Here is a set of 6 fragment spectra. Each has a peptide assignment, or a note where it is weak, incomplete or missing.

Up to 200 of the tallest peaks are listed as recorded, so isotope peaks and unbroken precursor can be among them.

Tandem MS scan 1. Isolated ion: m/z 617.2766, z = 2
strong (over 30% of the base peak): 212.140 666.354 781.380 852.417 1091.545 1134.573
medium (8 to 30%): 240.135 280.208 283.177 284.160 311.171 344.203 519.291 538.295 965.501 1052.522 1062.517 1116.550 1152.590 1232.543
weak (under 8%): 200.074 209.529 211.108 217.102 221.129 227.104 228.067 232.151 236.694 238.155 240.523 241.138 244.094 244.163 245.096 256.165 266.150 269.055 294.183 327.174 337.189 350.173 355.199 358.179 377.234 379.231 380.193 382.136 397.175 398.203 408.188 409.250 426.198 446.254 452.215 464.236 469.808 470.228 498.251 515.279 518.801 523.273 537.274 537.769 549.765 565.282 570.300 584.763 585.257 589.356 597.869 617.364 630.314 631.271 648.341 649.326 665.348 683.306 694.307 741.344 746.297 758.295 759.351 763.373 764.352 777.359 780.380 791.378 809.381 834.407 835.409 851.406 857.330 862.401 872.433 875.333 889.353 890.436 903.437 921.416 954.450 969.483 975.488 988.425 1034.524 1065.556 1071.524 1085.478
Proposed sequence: TS[+79.9663]LADQEEVR[+6.0201] (prob. 65%); T[+79.9663]SLADQEEVR[+6.0201] (prob. 35%)
The site of the modification is ambiguous.
Organism: Homo sapiens; Measured neutral mass: 1232.539 Da
Explained peaks, assuming the first:
ion	m/z
y_2 +VR[+6.0201]	280.21
y_3 +E	409.25
y_4 +E	538.30
y_5 +Q	666.35
y_6 +D	781.38
y_7 +A	852.42
y_8 +L	965.50
b_2 +TS[+79.9663]	269.06
b_3 +L	382.14
y_5-H2O	648.34
y_5-NH3	649.33
y_6-H2O	763.37
y_6-NH3	764.35
y_7-H2O	834.41
y_9-H3PO4	1034.52
b_3-H3PO4	284.16
b_4-H3PO4	355.20
b_5-H3PO4	470.23
DQ internal	244.09

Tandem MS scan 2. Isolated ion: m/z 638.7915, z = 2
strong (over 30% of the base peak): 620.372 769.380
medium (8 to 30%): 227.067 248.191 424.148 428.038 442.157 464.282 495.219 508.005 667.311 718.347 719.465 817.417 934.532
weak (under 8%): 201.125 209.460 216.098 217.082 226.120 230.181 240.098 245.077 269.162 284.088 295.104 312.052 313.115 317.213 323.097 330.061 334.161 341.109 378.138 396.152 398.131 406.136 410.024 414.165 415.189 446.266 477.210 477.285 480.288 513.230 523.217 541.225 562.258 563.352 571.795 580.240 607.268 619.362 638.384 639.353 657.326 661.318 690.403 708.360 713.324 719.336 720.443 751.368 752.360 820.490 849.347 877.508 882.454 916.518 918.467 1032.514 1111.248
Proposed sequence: EDGGTVGVFS[+79.9663]PK[+4.0251] (prob. 99%)
PTMs: phosphorylation on S10 and a SILAC label on K12; Precursor mass error: -0.1 ppm; Bonds covered: 7 of 11; Organism: Homo sapiens; Measured neutral mass: 1275.568 Da; Order taken from the database: E1-D2, G7-V8, P11-K12
Explained peaks:
ion	m/z
y_2 +PK[+4.0251]	248.19
y_3 +S[+79.9663]	415.19
y_4 +F	562.26
y_6 +GV	718.35
y_7 +V	817.42
y_8 +T	918.47
y_10 +GG	1032.51
b_2 +ED	245.08
y_2-H2O	230.18
y_3-H3PO4	317.21
y_4-H3PO4	464.28
y_5-H3PO4	563.35
y_6-H3PO4	620.37
y_8-H3PO4	820.49
y_9-H3PO4	877.51
y_10-H3PO4	934.53
b_2-H2O	227.07
b_3-H2O	284.09
b_4-H2O	341.11
b_5-H2O	442.16
b_6-H2O	541.23
a_2	217.08
TV internal	201.13
GGT internal	216.10

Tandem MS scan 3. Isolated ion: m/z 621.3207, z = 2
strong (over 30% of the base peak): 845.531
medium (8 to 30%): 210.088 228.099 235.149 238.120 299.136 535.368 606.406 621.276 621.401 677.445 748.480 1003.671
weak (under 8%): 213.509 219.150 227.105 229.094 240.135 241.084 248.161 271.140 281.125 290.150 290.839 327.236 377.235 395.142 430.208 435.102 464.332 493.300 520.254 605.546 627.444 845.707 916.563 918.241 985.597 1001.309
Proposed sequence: ASS[+79.9663]APAAAAGLLR[+6.0201] (prob. 90%); AS[+79.9663]SAPAAAAGLLR[+6.0201] (prob. 5%)
The site of the modification is ambiguous.
PTMs: phosphorylation on S3 and a heavy SILAC label on R13; Precursor mass error: -0.3 ppm; Bonds covered: 7 of 12; Organism: Homo sapiens; Measured neutral mass: 1240.627 Da; Order taken from the database: A1-S3, G10-R13
Explained peaks, assuming the first:
ion	m/z
y_4	464.33
y_5 +A	535.37
y_6 +A	606.41
y_7 +A	677.45
y_8 +A	748.48
y_9 +P	845.53
y_10 +A	916.56
y_11-H3PO4	985.60
y_11-H3PO4 2+	493.30
b_3-H3PO4	228.10
b_4-H3PO4	299.14
APA internal	240.14
AAAG internal	271.14

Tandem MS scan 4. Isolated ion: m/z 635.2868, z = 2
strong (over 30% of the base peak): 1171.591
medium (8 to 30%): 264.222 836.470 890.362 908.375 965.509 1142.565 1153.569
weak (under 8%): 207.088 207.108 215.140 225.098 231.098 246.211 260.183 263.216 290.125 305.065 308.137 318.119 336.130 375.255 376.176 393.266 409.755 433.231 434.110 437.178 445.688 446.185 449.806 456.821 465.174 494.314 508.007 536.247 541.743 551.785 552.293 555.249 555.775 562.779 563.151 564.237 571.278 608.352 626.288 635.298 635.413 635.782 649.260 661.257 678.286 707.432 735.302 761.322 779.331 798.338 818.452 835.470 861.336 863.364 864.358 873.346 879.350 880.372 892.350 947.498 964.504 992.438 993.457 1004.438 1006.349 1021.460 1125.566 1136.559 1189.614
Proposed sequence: S[+79.9663]HEEVNTELK[+4.0251] (prob. 99%)
PTMs: phosphorylation on S1 and a SILAC label on K10; Precursor mass error: +0.2 ppm; Bonds covered: 8 of 9; Organism: Homo sapiens; Measured neutral mass: 1268.559 Da; Order taken from the database: L9-K10
Explained peaks:
ion	m/z
y_2 +LK[+4.0251]	264.22
y_3 +E	393.27
y_4 +T	494.31
y_5 +N	608.35
y_6 +V	707.43
y_7 +E	836.47
y_8 +E	965.51
y_9 2+ +H	551.79
b_2 +S[+79.9663]H	305.07
b_3 +E	434.11
b_4 +E	563.15
b_8	1006.35
y_2-H2O	246.21
y_3-H2O	375.26
y_7-H2O	818.45
y_8-H2O	947.50
b_2-H3PO4	207.09
b_3-H3PO4	336.13
b_4-H3PO4	465.17
b_5-H3PO4	564.24
b_6-H3PO4	678.29
b_7-H3PO4	779.33
b_8-H3PO4	908.38
b_9-H3PO4	1021.46
parent-H2O 2+	626.29

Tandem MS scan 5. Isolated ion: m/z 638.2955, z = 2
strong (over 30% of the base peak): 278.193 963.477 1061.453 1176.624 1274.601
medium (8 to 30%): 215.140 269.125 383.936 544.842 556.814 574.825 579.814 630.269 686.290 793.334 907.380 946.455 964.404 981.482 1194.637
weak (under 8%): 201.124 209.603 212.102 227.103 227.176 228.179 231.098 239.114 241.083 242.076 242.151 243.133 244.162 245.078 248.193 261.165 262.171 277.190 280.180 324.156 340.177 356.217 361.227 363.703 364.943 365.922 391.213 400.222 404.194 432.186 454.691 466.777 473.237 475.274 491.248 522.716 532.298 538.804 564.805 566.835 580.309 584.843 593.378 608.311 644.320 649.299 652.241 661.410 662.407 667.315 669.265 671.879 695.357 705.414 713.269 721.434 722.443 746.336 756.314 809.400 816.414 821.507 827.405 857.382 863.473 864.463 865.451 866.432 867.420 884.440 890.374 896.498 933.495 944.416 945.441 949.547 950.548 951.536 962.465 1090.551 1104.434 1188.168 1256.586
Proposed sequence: ITPGNYGNT[+79.9663]PR[+6.0201] (prob. 99%)
PTMs: phosphorylation on T9 and a heavy SILAC label on R11; Precursor mass error: +1.0 ppm; Bonds covered: 6 of 10; Organism: Homo sapiens; Measured neutral mass: 1274.576 Da; Order taken from the database: I1-T2, G7-T9, P10-R11
Explained peaks:
ion	m/z
y_2 +PR[+6.0201]	278.19
y_5 +GNT[+79.9663]	630.27
y_6 +Y	793.33
y_7 +N	907.38
y_8 +G	964.40
y_9 +P	1061.45
b_2 +IT	215.14
y_2-NH3	261.17
y_3-H3PO4	361.23
y_4-H3PO4	475.27
y_5-H3PO4	532.30
y_6-H3PO4	695.36
y_7-H3PO4	809.40
y_8-H3PO4	866.43
y_9-H3PO4	963.48
y_9-NH3 2+	522.72
PGN internal	269.13
PGNY internal	432.19

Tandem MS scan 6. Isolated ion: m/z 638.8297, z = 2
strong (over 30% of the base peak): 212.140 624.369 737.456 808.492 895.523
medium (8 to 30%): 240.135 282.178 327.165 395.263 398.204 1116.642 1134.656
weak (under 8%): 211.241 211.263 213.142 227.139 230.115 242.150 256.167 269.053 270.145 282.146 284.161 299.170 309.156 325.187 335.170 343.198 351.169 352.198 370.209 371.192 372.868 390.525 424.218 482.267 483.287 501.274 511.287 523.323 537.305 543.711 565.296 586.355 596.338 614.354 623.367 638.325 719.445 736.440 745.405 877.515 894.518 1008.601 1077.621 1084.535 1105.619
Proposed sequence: TS[+79.9663]LSALTQLMK[+4.0251] (prob. 70%); T[+79.9663]SLSALTQLMK[+4.0251] (prob. 25%)
The site of the modification is ambiguous.
Organism: Homo sapiens; Measured neutral mass: 1275.645 Da
Explained peaks, assuming the first:
ion	m/z
y_2 +MK[+4.0251]	282.18
y_3 +L	395.26
y_4 +Q	523.32
y_5 +T	624.37
y_6 +L	737.46
y_7 +A	808.49
y_8 +S	895.52
y_9 +L	1008.60
b_2 +TS[+79.9663]	269.05
y_6-H2O	719.45
y_8-H2O	877.52
y_10-H3PO4	1077.62
b_3-H3PO4	284.16
b_4-H3PO4	371.19
TQ internal	230.12
QL internal	242.15
LTQ-H2O internal	325.19
LTQ internal	343.20

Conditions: The sample was sourced from Homo sapiens. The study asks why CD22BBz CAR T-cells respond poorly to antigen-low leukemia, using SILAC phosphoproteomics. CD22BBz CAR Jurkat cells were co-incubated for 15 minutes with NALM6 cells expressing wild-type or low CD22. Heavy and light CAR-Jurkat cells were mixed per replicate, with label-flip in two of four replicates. The digesting enzyme was trypsin. The mass spectrometer used for acquisition was Q Exactive HF-X. Fragment m/z values are singly charged equivalents where a charge could be assigned, and as recorded otherwise.